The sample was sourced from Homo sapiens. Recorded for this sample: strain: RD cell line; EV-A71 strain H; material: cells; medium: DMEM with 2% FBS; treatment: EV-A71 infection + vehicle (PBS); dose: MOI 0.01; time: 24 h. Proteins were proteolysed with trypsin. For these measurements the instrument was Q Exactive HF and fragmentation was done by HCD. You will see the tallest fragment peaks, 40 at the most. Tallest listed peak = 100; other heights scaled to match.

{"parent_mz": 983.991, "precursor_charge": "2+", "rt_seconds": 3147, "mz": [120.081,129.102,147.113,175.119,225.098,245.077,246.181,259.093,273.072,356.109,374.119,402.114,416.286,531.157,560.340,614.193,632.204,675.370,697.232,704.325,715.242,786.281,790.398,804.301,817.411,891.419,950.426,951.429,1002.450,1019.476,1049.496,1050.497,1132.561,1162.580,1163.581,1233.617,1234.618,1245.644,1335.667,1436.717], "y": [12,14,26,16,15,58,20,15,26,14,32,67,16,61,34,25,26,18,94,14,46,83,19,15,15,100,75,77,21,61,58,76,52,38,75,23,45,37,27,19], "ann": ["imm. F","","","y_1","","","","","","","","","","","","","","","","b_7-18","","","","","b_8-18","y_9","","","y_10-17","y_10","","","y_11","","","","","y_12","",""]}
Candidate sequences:
  ATFSDSLLIQPTSAGSTDR	strong, 90%
Molecular formula: C83H135N23O32
Calculated mass: 1965.9643 Da
Share of listed intensity explained: 21%
Precursor neutral mass: 1965.967 Da